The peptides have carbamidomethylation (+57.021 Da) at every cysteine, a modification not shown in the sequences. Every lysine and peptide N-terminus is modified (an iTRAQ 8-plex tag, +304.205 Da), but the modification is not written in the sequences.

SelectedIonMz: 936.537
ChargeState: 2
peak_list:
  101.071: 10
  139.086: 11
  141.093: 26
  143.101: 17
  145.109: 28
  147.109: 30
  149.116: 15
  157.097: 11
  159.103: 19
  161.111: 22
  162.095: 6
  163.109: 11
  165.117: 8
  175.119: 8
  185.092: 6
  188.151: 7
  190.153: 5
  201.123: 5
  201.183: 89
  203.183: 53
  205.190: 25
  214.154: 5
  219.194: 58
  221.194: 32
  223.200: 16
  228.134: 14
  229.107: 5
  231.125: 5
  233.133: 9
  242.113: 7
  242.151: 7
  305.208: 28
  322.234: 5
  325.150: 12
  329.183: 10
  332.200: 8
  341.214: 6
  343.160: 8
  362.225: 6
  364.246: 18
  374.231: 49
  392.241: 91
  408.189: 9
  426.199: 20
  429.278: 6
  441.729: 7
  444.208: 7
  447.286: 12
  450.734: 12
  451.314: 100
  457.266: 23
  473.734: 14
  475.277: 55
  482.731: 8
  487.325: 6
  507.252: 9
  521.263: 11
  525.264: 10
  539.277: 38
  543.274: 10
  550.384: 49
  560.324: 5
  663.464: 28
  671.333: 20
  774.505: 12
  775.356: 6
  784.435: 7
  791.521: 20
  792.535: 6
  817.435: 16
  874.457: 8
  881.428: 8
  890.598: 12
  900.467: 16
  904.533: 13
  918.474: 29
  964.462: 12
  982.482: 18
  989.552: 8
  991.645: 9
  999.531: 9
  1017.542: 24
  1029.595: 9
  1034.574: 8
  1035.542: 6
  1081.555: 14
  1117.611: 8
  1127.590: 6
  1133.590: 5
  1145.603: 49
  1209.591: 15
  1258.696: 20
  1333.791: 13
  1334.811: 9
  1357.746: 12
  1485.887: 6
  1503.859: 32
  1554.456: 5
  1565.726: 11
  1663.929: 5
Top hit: SM(ox)PSGTTVQIVK
P(correct): 99%
Calculated mass: 1871.0648 Da
Intensity explained: 43%
Cleavages seen: 8 of 11
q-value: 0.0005
Residues the ladder does not order: P3-T6
Assigned peaks: 101.071 Q immonium | 242.113 internal PSG | 305.208 tag ion | 341.214 internal VQI | 343.160 internal PSGT | 364.246 a1 | 392.241 b1 | 444.208 internal PSGTT | 451.314 y1 | 475.277 b2-64 | 487.325 y6-18^2 | 521.263 b2-18 | 539.277 b2 | 543.274 internal PSGTTV | 550.384 y2 | 663.464 y3 | 774.505 y4-17 | 791.521 y4 | 817.435 b6-64 | 881.428 b6 | 890.598 y5 | 904.533 precursor-64^2 | 918.474 b7-64 | 964.462 b7-18 | 982.482 b7 | 991.645 y6 | 1017.542 b8-64 | 1081.555 b8 | 1145.603 b9-64 | 1209.591 b9 | 1333.791 y10 | 1357.746 b11-64

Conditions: Source organism: Phaeodactylum tricornutum. Proteins were proteolysed with trypsin. Analysis was carried out on LTQ Orbitrap Velos.